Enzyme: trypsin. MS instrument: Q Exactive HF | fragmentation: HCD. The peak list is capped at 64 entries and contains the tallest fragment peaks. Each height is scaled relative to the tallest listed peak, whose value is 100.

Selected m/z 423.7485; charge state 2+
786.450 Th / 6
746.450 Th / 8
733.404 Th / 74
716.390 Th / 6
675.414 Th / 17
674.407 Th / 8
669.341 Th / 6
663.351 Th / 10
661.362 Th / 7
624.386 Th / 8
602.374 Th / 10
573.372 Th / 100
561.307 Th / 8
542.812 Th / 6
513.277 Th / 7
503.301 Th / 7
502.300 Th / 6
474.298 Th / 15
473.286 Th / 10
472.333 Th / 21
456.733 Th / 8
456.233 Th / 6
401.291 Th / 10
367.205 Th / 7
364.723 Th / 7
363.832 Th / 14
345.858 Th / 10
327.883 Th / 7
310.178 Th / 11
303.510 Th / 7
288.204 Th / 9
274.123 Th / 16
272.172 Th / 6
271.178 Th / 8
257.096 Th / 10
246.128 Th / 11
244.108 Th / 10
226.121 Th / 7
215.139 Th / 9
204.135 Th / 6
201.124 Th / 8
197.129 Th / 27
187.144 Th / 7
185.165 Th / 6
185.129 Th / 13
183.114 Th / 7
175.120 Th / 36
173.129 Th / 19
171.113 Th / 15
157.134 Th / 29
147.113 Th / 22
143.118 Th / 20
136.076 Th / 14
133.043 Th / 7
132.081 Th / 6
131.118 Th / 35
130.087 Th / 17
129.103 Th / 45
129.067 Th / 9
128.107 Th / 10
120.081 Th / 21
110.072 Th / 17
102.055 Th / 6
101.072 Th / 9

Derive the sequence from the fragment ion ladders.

The precursor, m/z 423.7485 with charge state 2+, has neutral mass 845.482 Da.

y series, read from the C-terminus, starting from water plus a proton (19.018):
y1 175.120: +156.102 = R
y2 288.204: +113.084 = L/I
y3 401.291: +113.087 = L/I
y5 573.372: +172.081 = a gap that may be A + T (this step gives no order)
y6 733.404: +160.032 = C(+57.02)
Last y ion to whole peptide (MH+): 113.09 = L/I

Together the steps give LC[Carbamidomethyl]<172.081>LLR, with each open stretch written as its mass. Each L may be isoleucine.

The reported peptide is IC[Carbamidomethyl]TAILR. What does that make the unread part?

TA weighs 172.085, for the gap of 172.081.
Peptide mass: 845.479 Da (calculated).

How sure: near certain, 99%
Fragment ions: y1 175.120; y2 288.204; y3 401.291; y5 573.372; y6 733.404; y6^2+ 367.205; b2 274.123; y2-NH3 271.178; a2 246.128; immonium C(cam) 133.043